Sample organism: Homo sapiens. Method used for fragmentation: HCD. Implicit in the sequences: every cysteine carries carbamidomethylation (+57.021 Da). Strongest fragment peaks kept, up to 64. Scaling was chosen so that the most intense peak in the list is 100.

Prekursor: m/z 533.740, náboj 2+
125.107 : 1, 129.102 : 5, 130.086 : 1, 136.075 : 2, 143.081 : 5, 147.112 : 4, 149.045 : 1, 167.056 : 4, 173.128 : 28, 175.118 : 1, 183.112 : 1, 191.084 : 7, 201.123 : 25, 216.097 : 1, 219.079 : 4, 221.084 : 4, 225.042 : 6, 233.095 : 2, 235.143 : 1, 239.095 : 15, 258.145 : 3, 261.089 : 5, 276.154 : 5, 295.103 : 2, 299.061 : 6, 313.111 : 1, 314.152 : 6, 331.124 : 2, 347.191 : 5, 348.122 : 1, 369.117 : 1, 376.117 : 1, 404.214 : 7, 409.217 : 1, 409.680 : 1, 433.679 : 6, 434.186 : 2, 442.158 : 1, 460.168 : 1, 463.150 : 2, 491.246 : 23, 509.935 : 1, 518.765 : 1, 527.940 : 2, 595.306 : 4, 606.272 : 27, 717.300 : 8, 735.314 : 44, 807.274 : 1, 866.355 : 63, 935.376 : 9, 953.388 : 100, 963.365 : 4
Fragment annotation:
147.112  y1
276.154  y2
347.191  y3
404.214  y4
491.246  y5
606.272  y6
735.314  y7
866.355  y8
433.679  y8 2+
953.388  y9
201.123  b2
129.102  y1-H2O
130.086  y1-NH3
258.145  y2-H2O
717.300  y7-H2O
935.376  y9-H2O
183.112  b2-H2O
314.152  b3-H2O
173.128  a2
191.084  int(SM-CO)
216.097  int(SGA)
219.079  int(SM)
233.095  int(ME-CO)
261.089  int(ME)
331.124  int(DSGA)
348.122  int(SME)
376.117  int(MED)
463.150  int(SMED)
Candidates:
1) ISMEDSGAEK, probability 99%
Modified residues: none
Chemical formula: C42H71N11O19S
Calculated mass: 1065.4648 Da
Source protein: Transcription initiation factor TFIID subunit 8 (TAF8, Q7Z7C8)
Protein positions: 258-267
Observed mass: 1065.465 Da
Residues the ladder does not order: none